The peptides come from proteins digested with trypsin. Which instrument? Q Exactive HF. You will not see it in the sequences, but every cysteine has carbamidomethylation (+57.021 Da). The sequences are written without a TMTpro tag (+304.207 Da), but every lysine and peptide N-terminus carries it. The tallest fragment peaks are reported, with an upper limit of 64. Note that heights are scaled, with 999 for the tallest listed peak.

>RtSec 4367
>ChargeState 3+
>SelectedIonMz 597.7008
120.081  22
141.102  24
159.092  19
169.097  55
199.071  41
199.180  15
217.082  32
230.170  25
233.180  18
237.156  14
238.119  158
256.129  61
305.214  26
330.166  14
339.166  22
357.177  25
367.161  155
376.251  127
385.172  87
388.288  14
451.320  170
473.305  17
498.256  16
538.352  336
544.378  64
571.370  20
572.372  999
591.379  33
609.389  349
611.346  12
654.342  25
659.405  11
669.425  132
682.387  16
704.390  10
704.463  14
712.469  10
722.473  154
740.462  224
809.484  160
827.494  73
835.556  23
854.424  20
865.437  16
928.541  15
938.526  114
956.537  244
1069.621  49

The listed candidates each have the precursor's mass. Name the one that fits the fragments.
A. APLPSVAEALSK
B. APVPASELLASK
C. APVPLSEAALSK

APVPASELLASK, candidate B.

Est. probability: 99%
Annotation:
b3 572.372
y3 609.389
y2 538.352
b7 956.537
b5 740.462
y1 451.320
b6-H2O 809.484
PAS-H2O internal 238.119
y4 722.473
b4 669.425
b1 376.251
b7-H2O 938.526
PASE internal 385.172
b6 827.494
a3 544.378
PAS internal 256.129
PA internal 169.097
b8 1069.621
SE-H2O internal 199.071
y3-H2O 591.379
SE internal 217.082
cleaved tag 305.214
PA-CO internal 141.102
y5 835.556
b2 473.305
PASEL internal 498.256
a7 928.541
y4-H2O 704.463
SEL internal 330.166
a5 712.469